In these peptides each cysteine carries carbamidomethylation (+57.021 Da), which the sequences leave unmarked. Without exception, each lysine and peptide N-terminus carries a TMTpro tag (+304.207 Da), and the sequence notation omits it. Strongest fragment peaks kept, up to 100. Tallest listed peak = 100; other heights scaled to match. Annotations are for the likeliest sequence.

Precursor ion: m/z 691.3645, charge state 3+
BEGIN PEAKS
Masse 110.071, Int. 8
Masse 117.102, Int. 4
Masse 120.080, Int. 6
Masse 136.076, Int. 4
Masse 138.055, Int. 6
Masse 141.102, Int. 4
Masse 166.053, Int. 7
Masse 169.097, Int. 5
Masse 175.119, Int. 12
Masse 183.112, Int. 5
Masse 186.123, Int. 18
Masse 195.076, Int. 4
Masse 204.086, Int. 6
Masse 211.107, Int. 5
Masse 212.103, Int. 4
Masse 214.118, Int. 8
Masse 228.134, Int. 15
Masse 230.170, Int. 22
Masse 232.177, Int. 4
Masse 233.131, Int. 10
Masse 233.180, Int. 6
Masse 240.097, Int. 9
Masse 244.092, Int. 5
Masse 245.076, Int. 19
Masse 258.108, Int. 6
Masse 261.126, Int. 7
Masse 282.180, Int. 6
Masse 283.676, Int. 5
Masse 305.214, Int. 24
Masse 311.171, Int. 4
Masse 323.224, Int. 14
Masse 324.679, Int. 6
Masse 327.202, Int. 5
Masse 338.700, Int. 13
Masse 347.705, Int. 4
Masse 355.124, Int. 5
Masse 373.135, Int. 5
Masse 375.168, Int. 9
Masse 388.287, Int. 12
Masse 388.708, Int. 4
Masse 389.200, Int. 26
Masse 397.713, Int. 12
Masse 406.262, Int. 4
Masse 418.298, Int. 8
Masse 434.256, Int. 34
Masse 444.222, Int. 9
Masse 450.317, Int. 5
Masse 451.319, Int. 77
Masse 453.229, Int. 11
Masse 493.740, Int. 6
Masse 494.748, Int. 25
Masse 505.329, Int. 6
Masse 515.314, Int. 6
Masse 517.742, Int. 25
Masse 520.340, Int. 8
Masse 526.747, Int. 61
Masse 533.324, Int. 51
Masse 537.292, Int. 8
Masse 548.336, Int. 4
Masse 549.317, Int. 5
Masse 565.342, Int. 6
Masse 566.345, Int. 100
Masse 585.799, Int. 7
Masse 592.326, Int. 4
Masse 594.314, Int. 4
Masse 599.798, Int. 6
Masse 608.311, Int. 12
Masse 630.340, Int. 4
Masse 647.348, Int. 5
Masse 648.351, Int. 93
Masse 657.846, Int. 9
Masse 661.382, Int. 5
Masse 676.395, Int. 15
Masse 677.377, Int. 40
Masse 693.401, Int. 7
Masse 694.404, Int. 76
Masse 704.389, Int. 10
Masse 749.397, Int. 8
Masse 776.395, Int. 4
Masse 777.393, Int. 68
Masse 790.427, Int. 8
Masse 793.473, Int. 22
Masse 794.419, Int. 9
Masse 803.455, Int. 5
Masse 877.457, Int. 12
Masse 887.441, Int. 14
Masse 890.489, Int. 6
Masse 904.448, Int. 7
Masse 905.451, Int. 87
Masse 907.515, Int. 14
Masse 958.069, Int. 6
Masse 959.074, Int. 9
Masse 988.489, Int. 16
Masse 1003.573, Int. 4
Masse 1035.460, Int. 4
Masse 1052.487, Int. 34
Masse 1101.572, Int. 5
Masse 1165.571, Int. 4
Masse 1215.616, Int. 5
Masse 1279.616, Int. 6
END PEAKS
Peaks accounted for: y1 451.319, y2 566.345, y2++ 283.676, y3 694.404, y3++ 347.705, y4 793.473, y5 907.515, b1 434.256, b2 533.324, b3 648.351, b4 777.393, b5 905.451, b6 1052.487, b7 1165.571, b8 1279.616, y2-H2O 548.336, y2-NH3 549.317, y3-H2O 676.395, y3-NH3 677.377, y5-NH3 890.489, y6-NH3 1003.573, b2-H2O 515.314, b3-H2O 630.340, b5-H2O 887.441, b6-CH4SO 988.489, b6-NH3 1035.460, b7-CH4SO 1101.572, b8-CH4SO 1215.616, a1 406.262, a2 505.329, a4 749.397, a5 877.457, internal NV-CO 186.123, internal NV 214.118, internal LN 228.134, internal M[+15.9949]L-CO 233.131, internal EQ-H2O 240.097, internal QN[+0.9840] 244.092, internal DE 245.076, internal EQ 258.108, internal M[+15.9949]L 261.126, internal LNV 327.202, internal DEQ-H2O 355.124, internal DEQ 373.135, internal M[+15.9949]LN 375.168, intact tag 305.214
Peptide: EVDEQM[+15.9949]LNVQN[+0.9840]K, almost certain
PTMs: oxidation on M6 and deamidation on N11
Chemical formula: C75[13C]14H148N18[15N]4O31S
Calculated monoisotopic mass: 2071.0753 Da
Precursor mass error: -1.7 ppm
Cleavages seen: 11 of 11
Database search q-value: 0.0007
Measured neutral mass: 2071.072 Da

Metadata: Sample species: Homo sapiens. The digestion used trypsin. MS2 spectra: HCD, acquired on Orbitrap Exploris 480.